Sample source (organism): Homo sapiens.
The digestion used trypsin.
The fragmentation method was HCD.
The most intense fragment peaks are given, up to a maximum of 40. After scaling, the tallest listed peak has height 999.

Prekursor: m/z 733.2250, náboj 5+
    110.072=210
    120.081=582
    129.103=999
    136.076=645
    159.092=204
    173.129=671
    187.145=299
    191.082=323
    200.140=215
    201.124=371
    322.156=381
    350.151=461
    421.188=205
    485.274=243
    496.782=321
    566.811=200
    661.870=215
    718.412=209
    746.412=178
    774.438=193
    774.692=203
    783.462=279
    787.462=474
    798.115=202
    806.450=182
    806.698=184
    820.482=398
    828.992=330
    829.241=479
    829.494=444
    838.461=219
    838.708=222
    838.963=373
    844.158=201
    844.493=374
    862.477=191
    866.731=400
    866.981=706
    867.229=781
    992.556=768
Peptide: YWAIKLATNAAVTVLRVDQIIMAKPAGGPKPPSGK (strong)
Calculated mass: 3661.0542 Da
Precursor mass error: +9.4 ppm
Share of listed intensity explained: 45%
Organism: Homo sapiens
Stretches of unproven order: Y1-W2, I4-A10, T13-I20, M22-K24, P25-K30, P31-K35
Labelled peaks: 129.103: y1-18, 136.076: imm Y, 159.092: imm W, 322.156: a2, 350.151: b2, 421.188: b3, 485.274: y5, 496.782: y11(2+), 566.811: b10(2+), 661.870: y14(2+), 718.412: y15(2+), 787.462: y23(3+), 806.450: y9-18, 820.482: y24(3+), 844.158: y25(3+), 844.493: y25(3+) 13C, 992.556: y11